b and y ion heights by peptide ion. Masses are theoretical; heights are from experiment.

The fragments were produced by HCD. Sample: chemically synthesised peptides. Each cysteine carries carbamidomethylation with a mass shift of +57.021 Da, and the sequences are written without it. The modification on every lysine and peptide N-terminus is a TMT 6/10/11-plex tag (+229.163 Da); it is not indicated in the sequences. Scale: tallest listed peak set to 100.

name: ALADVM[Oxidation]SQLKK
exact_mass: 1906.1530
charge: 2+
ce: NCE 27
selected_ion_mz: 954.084
1) 301.207; 28 (b1)
2) 376.276; 55 (y1)
3) 414.291; 31 (b2)
4) 485.328; 29 (b3)
5) 600.355; 100 (b4)
6) 654.410; 69 (y7++)
7) 699.424; 35 (b5)
8) 733.534; 28 (y2)
9) 747.442; 10 (y9++)
10) 766.450; 40 (b10++)
11) 803.984; 22 (y10++)
12) 846.459; 16 (b6)
13) 846.618; 13 (y3)
14) 1061.708; 20 (y5)
15) 1174.634; 17 (b9)
16) 1208.744; 12 (y6)
17) 1307.812; 42 (y7)
18) 1422.839; 13 (y8)
19) 1493.876; 18 (y9)

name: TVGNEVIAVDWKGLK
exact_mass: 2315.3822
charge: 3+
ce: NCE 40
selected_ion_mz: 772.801
1) 331.218; 53 (b1)
2) 376.276; 55 (y1)
3) 430.286; 28 (b2)
4) 452.323; 13 (y4++)
5) 487.308; 17 (b3)
6) 489.360; 13 (y2)
7) 545.363; 100 (y5++)
8) 546.381; 63 (y3)
9) 601.351; 32 (b4)
10) 602.876; 11 (y6++)
11) 652.411; 10 (y7++)
12) 687.929; 12 (y8++)
13) 730.393; 94 (b5)
14) 744.471; 9 (y9++)
15) 794.005; 5 (y10++)
16) 829.462; 81 (b6)
17) 858.527; 3 (y11++)
18) 886.011; 6 (b12++)
19) 903.639; 18 (y4)
20) 915.548; 9 (y12++)
21) 942.546; 39 (b7)
22) 944.059; 6 (y13++)
23) 971.064; 3 (b14++)
24) 993.593; 4 (y14++)
25) 1013.583; 30 (b8)
26) 1089.719; 25 (y5)
27) 1112.651; 13 (b9)
28) 1204.745; 22 (y6)
29) 1227.678; 37 (b10)
30) 1303.814; 12 (y7)
31) 1374.851; 13 (y8)
32) 1413.758; 2 (b11)
33) 1487.935; 9 (y9)
34) 1587.003; 2 (y10)

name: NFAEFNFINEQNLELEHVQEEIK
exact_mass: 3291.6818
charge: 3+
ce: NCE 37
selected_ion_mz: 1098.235
1) 344.213; 42 (b1)
2) 376.276; 92 (y1)
3) 489.360; 50 (y2)
4) 491.282; 33 (b2)
5) 556.319; 22 (y7++)
6) 562.319; 45 (b3)
7) 618.402; 41 (y3)
8) 620.840; 3 (y8++)
9) 677.382; 5 (y9++)
10) 691.361; 100 (b4)
11) 741.904; 4 (y10++)
12) 747.445; 49 (y4)
13) 798.446; 4 (y11++)
14) 838.430; 50 (b5)
15) 855.467; 5 (y12++)
16) 875.504; 96 (y5)
17) 952.473; 90 (b6)
18) 974.572; 63 (y6)
19) 1099.541; 72 (b7)
20) 1111.631; 35 (y7)
21) 1160.066; 4 (b17++)
22) 1212.625; 45 (b8)
23) 1240.673; 20 (y8)
24) 1326.668; 15 (b9)
25) 1353.758; 9 (y9)
26) 1455.711; 10 (b10)
27) 1482.800; 7 (y10)
28) 1583.769; 4 (b11)
29) 1595.884; 3 (y11)

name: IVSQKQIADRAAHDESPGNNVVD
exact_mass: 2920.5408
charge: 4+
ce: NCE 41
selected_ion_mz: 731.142
1) 134.045; 2 (y1)
2) 233.113; 18 (y2)
3) 343.254; 24 (b1)
4) 442.323; 12 (b2)
5) 507.839; 10 (b5++)
6) 529.355; 5 (b3)
7) 533.331; 5 (b10+++)
8) 557.010; 3 (b11+++)
9) 571.869; 17 (b6++)
10) 580.689; 8 (b12+++)
11) 626.376; 23 (b13+++)
12) 628.411; 8 (b7++)
13) 657.413; 3 (b4)
14) 663.929; 3 (b8++)
15) 664.718; 100 (b14+++)
16) 707.732; 45 (b15+++)
17) 721.443; 27 (b9++)
18) 736.743; 34 (b16+++)
19) 769.094; 5 (b17+++)
20) 788.101; 16 (b18+++)
21) 799.493; 4 (b10++)
22) 826.115; 28 (b19+++)
23) 835.012; 2 (b11++)
24) 864.129; 11 (b20+++)
25) 870.530; 5 (b12++)
26) 939.060; 5 (b13++)
27) 996.573; 12 (b14++)
28) 1061.094; 5 (b15++)
29) 1104.610; 5 (b16++)
30) 1441.878; 2 (b9)

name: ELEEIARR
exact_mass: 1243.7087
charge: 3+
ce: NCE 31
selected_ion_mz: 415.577
1) 166.114; 2 (y2++)
2) 175.119; 60 (y1)
3) 201.632; 6 (y3++)
4) 258.174; 67 (y4++)
5) 322.696; 39 (y5++)
6) 331.220; 14 (y2)
7) 359.213; 49 (b1)
8) 387.217; 4 (y6++)
9) 402.257; 20 (y3)
10) 443.759; 29 (y7++)
11) 472.297; 68 (b2)
12) 515.341; 8 (y4)
13) 535.806; 26 (b7++)
14) 601.339; 100 (b3)
15) 644.384; 8 (y5)
16) 730.382; 86 (b4)
17) 773.426; 6 (y6)
18) 843.466; 12 (b5)
19) 886.510; 5 (y7)
20) 914.503; 6 (b6)

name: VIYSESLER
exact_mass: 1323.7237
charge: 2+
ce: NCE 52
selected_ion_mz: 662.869
1) 175.119; 100 (y1)
2) 304.162; 8 (y2)
3) 329.239; 92 (b1)
4) 417.246; 4 (y3)
5) 442.323; 45 (b2)
6) 504.278; 9 (y4)
7) 605.386; 17 (b3)
8) 633.320; 1 (y5)
9) 692.418; 8 (b4)
10) 720.352; 2 (y6)
11) 821.461; 4 (b5)

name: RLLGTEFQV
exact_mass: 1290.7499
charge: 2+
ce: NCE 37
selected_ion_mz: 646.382
1) 118.086; 6 (y1)
2) 246.145; 10 (y2)
3) 335.234; 3 (b4++)
4) 385.758; 9 (b5++)
5) 386.271; 13 (b1)
6) 393.213; 2 (y3)
7) 450.279; 100 (b6++)
8) 499.355; 3 (b2)
9) 523.813; 41 (b7++)
10) 587.843; 52 (b8++)
11) 612.439; 5 (b3)
12) 669.461; 3 (b4)
13) 770.509; 4 (b5)
14) 899.551; 36 (b6)
15) 1046.620; 13 (b7)
16) 1174.678; 2 (b8)

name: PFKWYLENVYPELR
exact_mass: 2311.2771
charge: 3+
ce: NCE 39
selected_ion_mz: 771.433
1) 175.119; 53 (y1)
2) 288.203; 88 (y2)
3) 416.278; 31 (b3++)
4) 474.291; 7 (b2)
5) 509.318; 37 (b4++)
6) 514.298; 32 (y4)
7) 590.850; 51 (b5++)
8) 647.392; 31 (b6++)
9) 677.362; 22 (y5)
10) 711.913; 39 (b7++)
11) 741.375; 3 (y11++)
12) 768.934; 100 (b8++)
13) 776.430; 11 (y6)
14) 818.469; 37 (b9++)
15) 831.549; 4 (b3)
16) 890.473; 24 (y7)
17) 900.000; 14 (b10++)
18) 920.004; 4 (y12++)
19) 993.538; 3 (y13++)
20) 1013.048; 5 (b12++)
21) 1019.516; 17 (y8)
22) 1069.590; 4 (b13++)
23) 1132.600; 13 (y9)
24) 1295.663; 9 (y10)
25) 1481.742; 4 (y11)

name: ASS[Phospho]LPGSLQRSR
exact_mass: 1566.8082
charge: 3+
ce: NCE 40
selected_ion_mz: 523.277
1) 175.119; 86 (y1)
2) 262.151; 17 (y2)
3) 273.659; 4 (y4++)
4) 301.207; 37 (b1)
5) 330.201; 11 (y5++)
6) 373.717; 13 (y6++)
7) 388.239; 17 (b2)
8) 402.228; 6 (y7++)
9) 450.754; 100 (y8++)
10) 507.296; 30 (y9++)
11) 546.311; 16 (y4)
12) 659.395; 9 (y5)
13) 803.448; 13 (y7)
14) 900.501; 25 (y8)

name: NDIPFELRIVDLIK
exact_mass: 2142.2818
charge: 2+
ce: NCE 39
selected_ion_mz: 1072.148
1) 344.213; 8 (b1)
2) 376.276; 59 (y1)
3) 459.240; 100 (b2)
4) 489.360; 12 (y2)
5) 543.366; 2 (y7++)
6) 572.324; 35 (b3)
7) 599.908; 17 (y8++)
8) 602.444; 48 (y3)
9) 607.840; 3 (b8++)
10) 669.377; 3 (b4)
11) 713.916; 2 (b10++)
12) 717.471; 10 (y4)
13) 771.430; 28 (b11++)
14) 786.490; 20 (y11++)
15) 816.539; 5 (y5)
16) 827.972; 5 (b12++)
17) 843.032; 64 (y12++)
18) 900.545; 3 (y13++)
19) 929.623; 5 (y6)
20) 945.488; 8 (b6)
21) 1541.853; 12 (b11)
22) 1571.972; 7 (y11)
23) 1685.056; 3 (y12)

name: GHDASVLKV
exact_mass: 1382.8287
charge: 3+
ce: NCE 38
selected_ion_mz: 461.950
1) 118.086; 2 (y1)
2) 212.629; 36 (b2++)
3) 270.142; 100 (b3++)
4) 287.192; 5 (b1)
5) 305.661; 48 (b4++)
6) 349.177; 41 (b5++)
7) 398.711; 2 (b6++)
8) 424.251; 20 (b2)
9) 475.344; 58 (y2)
10) 539.278; 25 (b3)
11) 588.428; 53 (y3)
12) 610.315; 11 (b4)
13) 687.497; 10 (y4)
14) 697.347; 19 (b5)
15) 774.529; 10 (y5)
16) 796.415; 4 (b6)
17) 845.566; 1 (y6)

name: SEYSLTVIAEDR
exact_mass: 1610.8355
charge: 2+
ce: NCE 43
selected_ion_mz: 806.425
1) 175.119; 100 (y1)
2) 290.146; 39 (y2)
3) 317.202; 25 (b1)
4) 446.245; 38 (b2)
5) 490.226; 7 (y4)
6) 603.310; 10 (y5)
7) 609.308; 21 (b3)
8) 696.340; 53 (b4)
9) 702.378; 7 (y6)
10) 809.424; 28 (b5)
11) 910.472; 32 (b6)
12) 916.510; 7 (y8)
13) 1003.542; 9 (y9)
14) 1009.540; 12 (b7)
15) 1166.605; 14 (y10)

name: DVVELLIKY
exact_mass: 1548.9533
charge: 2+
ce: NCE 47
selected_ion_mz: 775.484
1) 345.197; 78 (b1)
2) 444.266; 48 (b2)
3) 539.339; 20 (y2)
4) 543.334; 41 (b3)
5) 652.423; 10 (y3)
6) 672.377; 100 (b4)
7) 765.507; 6 (y4)
8) 785.461; 47 (b5)
9) 878.591; 3 (y5)
10) 898.545; 17 (b6)
11) 1007.634; 3 (y6)
12) 1011.629; 2 (b7)
13) 1106.702; 2 (y7)

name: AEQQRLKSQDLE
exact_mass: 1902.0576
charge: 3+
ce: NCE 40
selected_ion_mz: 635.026
1) 148.060; 36 (y1)
2) 261.145; 18 (y2)
3) 301.207; 68 (b1)
4) 421.738; 36 (b5++)
5) 430.250; 100 (b2)
6) 558.308; 73 (b3)
7) 609.356; 9 (y8++)
8) 673.385; 9 (y9++)
9) 686.367; 32 (b4)
10) 700.425; 9 (b8++)
11) 737.415; 18 (y10++)
12) 764.454; 5 (b9++)
13) 801.936; 18 (y11++)
14) 821.967; 14 (b10++)
15) 948.520; 9 (y6)
16) 955.552; 9 (b6)
17) 1061.604; 14 (y7)